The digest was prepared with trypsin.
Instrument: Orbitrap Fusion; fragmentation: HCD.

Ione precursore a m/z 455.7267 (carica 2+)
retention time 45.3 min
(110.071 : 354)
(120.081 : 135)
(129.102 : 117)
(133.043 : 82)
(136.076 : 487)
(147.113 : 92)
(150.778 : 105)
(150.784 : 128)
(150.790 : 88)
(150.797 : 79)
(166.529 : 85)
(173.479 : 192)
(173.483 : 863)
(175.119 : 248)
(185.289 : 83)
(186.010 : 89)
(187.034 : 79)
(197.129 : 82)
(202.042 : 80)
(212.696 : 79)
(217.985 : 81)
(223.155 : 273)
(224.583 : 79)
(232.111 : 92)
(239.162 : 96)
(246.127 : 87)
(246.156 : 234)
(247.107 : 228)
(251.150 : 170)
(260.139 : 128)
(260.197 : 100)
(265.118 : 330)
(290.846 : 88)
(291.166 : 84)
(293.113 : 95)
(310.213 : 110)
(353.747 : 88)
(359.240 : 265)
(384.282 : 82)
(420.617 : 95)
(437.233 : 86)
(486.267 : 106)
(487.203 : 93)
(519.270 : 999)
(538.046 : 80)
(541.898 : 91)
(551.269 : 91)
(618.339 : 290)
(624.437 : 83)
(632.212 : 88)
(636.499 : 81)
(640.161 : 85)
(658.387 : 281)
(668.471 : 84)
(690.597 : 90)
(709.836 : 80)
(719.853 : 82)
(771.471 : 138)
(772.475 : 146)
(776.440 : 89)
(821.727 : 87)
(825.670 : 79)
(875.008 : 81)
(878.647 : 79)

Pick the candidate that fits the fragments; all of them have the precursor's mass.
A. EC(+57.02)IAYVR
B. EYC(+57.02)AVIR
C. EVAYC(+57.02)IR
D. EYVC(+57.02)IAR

EYVC(+57.02)IAR, listed as D.

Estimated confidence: secure
Fragment matches:
519.27,y4
136.08,imm Y
265.12,a2
618.34,y5
359.24,y3
175.12,y1
246.16,y2
260.14,y4^2
293.11,b2
133.04,imm C(cam)